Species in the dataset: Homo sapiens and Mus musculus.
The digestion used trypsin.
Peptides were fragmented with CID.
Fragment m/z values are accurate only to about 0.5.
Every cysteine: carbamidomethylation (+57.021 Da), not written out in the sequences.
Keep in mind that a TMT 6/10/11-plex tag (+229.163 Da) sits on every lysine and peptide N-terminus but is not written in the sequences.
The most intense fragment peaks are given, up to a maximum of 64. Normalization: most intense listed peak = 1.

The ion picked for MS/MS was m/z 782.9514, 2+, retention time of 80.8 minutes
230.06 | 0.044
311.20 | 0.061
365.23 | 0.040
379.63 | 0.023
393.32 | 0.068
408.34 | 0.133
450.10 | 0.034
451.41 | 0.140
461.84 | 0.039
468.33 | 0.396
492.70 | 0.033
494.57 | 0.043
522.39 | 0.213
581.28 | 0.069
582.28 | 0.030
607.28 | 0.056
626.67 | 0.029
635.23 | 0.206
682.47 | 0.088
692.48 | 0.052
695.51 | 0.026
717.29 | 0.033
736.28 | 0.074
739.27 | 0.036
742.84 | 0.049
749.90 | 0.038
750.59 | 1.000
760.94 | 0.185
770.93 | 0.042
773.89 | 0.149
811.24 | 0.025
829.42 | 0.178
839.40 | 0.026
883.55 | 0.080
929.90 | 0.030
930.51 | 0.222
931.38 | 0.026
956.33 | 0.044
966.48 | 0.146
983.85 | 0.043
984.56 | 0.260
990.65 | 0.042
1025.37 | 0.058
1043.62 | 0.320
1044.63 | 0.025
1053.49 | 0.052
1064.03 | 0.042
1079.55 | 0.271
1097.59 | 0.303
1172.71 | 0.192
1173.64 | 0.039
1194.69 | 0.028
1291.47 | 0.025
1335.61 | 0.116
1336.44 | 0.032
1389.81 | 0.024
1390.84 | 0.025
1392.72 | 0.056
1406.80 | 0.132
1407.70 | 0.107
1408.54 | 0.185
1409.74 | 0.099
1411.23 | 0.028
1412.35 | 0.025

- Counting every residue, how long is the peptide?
  Length: 11 residues.

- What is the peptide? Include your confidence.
  YEITFTLPPVR
ID confidence: 0.99

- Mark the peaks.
  468.33	y4
581.28	y5 +L
682.47	y6 +T
829.42	y7 +F
930.51	y8 +T
1043.62	y9 +I
1172.71	y10 +E
393.32	b1 +Y
635.23	b3 +EI
736.28	b4 +T
883.55	b5 +F
984.56	b6 +T
1097.59	b7 +L
1194.69	b8 +P
1390.84	b10 +PV
966.48	b6-H2O
1079.55	b7-H2O
365.23	a1
607.28	a3
522.39	b2 or y9^2
773.89	precursor-H2O^2
582.28	y5 M+1
931.38	y8 M+1
1044.63	y9 M+1
1173.64	y10 M+1

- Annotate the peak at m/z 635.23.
  The ion at m/z 635.23 is b3, corresponding to the first 3 residues (YEI), charge 1+.

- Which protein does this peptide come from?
  Adipose-secreted signaling protein (Adissp, Q9D1K7, Mus musculus), residues 64 to 74.

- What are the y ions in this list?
  y4, y5, y6, y7, y8, y9 and y10.